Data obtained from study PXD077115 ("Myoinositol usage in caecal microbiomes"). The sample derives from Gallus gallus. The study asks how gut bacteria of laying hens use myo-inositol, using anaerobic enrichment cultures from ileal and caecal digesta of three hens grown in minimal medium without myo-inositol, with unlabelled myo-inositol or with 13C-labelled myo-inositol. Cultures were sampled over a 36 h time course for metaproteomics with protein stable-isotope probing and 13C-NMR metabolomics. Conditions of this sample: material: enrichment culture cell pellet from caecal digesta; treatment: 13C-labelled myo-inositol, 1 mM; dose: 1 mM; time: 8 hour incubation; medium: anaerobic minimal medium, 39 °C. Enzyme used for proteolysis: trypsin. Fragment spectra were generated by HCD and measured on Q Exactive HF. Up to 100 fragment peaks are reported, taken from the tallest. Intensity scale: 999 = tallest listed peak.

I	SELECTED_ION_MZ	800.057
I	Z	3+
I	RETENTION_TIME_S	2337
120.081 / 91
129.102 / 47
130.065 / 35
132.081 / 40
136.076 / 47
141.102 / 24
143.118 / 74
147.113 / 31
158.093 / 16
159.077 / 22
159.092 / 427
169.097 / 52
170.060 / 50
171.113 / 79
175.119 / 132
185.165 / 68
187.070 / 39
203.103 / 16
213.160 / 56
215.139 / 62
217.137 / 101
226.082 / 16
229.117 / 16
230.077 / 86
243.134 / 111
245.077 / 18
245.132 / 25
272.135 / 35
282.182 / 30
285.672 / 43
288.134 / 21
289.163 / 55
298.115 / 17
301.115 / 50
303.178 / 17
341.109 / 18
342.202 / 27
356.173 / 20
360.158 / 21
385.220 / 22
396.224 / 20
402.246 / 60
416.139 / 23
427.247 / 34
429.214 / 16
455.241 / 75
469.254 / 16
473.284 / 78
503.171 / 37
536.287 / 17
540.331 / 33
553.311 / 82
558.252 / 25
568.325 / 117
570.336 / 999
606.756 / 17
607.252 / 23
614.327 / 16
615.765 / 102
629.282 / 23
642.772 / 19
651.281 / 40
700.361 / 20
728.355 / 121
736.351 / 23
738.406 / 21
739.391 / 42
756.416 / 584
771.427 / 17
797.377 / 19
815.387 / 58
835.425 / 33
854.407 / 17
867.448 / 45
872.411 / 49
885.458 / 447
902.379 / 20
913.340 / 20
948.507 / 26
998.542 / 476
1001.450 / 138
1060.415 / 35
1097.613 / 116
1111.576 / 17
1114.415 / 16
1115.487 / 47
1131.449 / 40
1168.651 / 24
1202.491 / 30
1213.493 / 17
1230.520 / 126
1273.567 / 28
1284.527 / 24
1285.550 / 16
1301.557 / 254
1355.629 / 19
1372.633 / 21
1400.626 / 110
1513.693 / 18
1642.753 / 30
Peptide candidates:
1. VAFHLC(cam)SGENDAVLEWPALNR (prob. 99%)
Bonds covered: 18 of 20; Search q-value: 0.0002; Source protein: Meprin A subunit (MEP1A, A0A8V0XT72); Taxon: Gallus gallus; Stretches of unproven order: V1-A2, F3-H4
Ion assignments: y5 570.336, y6 756.416, y8 998.542, y7 885.458, immonium W 159.092, b12 1301.557, b9 1001.450, y1 175.119, b11 1230.520, b6 728.355, b5 568.325, y9 1097.613, internal LE 243.134, b13 1400.626, b11 2+ 615.765, immonium F 120.081, internal ND 230.077, y5-NH3 553.311, b2 171.113, y4 473.284, b4 455.241, a2 143.118, internal VL-CO 185.165, internal LE-CO 215.139, y3 402.246, b7 815.387, internal VL 213.160, y2 289.163, internal PA 169.097, internal GEN 301.115, b8 872.411, b10 1115.487, y7-H2O 867.448, y5 2+ 285.672, y6-NH3 739.391, b12 2+ 651.281, internal GE 187.070, y2-NH3 272.135, a4 427.247, a5 540.331, b15 1642.753, internal PAL 282.182, a12 1273.567, internal VLE 342.202, b10 2+ 558.252, b12-NH3 1284.527, y10 1168.651, internal PA-CO 141.102, b11-NH3 2+ 607.252, internal GEND 416.139, y3-NH3 385.220, internal GE-CO 159.077, a13 1372.633, internal AFH 356.173, a6 700.361, internal PALN 396.224, b12-NH3 2+ 642.772, b7-H2O 797.377, b11-NH3 1213.493, b11-H2O 2+ 606.756, internal AFHL 469.254, internal LEW 429.214, y1-NH3 158.093